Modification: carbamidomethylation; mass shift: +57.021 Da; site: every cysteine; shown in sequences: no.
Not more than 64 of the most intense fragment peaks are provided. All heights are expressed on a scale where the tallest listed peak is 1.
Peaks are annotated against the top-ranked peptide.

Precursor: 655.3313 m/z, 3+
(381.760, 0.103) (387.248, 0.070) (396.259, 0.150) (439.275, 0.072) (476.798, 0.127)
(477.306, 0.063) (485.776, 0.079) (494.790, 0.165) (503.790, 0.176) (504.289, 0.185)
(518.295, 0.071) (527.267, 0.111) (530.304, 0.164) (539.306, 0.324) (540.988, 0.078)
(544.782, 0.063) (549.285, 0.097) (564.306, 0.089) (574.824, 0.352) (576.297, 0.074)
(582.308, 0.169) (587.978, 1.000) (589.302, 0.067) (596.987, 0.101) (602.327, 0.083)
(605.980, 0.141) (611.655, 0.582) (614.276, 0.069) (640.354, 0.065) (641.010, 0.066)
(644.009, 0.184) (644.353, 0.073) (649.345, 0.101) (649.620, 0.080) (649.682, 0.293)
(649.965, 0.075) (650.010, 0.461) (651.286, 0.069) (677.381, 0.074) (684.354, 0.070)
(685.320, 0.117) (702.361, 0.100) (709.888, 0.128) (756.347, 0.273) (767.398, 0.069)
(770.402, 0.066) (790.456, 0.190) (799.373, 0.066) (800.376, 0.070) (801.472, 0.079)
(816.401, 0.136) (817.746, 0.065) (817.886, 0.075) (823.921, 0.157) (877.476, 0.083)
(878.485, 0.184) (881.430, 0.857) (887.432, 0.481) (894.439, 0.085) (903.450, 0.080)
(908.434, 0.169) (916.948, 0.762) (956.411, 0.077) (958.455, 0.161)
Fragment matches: 702.36 is y6 | 816.40 is y7 | 887.43 is y8 | 958.46 is y9 | 677.38 is b6 | 790.46 is b7 | 877.48 is b8 | 539.31 is b10²⁺ | 574.82 is b11²⁺ | 709.89 is b13²⁺ | 823.92 is b15²⁺ | 881.43 is b16²⁺ | 916.95 is b17²⁺ | 684.35 is y6-H2O | 685.32 is y6-NH3 | 799.37 is y7-NH3 | 908.43 is b17-NH3²⁺ | 649.35 is precursor-H2O³⁺ | 649.68 is precursor-NH3³⁺ | 650.01 is precursor-NH3³⁺ 13C
Best candidate: KSKFADLSEAANRNNDAL (0.99)
Calculated mass: 1962.9759 Da; Precursor error: -2.0 ppm; Backbone bonds with an ion: 11 of 17; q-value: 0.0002; From protein: Vimentin (VIM, P08670); Protein positions: 292-309; Species: Homo sapiens; Observed mass: 1962.972 Da; Residues the ladder does not order: K1-D6

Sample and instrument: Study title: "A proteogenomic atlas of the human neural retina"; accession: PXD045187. The sample comes from Homo sapiens. The digestion used chymotrypsin. Tandem mass spectra were obtained on timsTOF Pro 2.